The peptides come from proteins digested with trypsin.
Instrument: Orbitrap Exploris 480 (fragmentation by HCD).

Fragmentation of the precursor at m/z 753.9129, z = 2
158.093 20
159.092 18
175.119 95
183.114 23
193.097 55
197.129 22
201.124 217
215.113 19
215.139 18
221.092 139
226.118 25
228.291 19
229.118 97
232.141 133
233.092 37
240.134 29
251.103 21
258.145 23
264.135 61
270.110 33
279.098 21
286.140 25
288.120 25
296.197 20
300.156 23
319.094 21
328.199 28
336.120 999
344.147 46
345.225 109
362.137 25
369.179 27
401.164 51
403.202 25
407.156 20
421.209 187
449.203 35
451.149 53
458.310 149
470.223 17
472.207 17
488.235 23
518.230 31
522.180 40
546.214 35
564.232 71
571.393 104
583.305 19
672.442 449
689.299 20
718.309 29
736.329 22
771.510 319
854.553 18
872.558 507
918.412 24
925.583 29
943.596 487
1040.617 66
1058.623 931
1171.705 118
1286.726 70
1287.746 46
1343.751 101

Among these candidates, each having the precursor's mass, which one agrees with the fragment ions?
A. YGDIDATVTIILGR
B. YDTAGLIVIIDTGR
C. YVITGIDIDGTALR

Option A.

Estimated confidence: high, 99%
Assignments: [(336.120, "b3"), (1058.623, "y10"), (872.558, "y8"), (943.596, "y9"), (672.442, "y6"), (771.510, "y7"), (201.124, "TV internal"), (421.209, "a4"), (458.310, "y4"), (221.092, "b2"), (232.141, "y2"), (1171.705, "y11"), (345.225, "y3"), (571.393, "y5"), (1343.751, "y13"), (229.118, "DI internal"), (175.119, "y1"), (564.232, "b5"), (1286.726, "y12"), (1040.617, "y10-H2O"), (193.097, "a2"), (344.147, "DID internal"), (449.203, "b4"), (270.110, "DAT-H2O internal"), (925.583, "y9-H2O"), (718.309, "b7-H2O"), (328.199, "y3-NH3"), (286.140, "GDI internal"), (288.120, "DAT internal"), (300.156, "IDA internal"), (183.114, "TV-H2O internal"), (197.129, "TI-H2O internal"), (158.093, "y1-NH3"), (215.113, "y2-NH3"), (854.553, "y8-H2O"), (215.139, "TI internal")]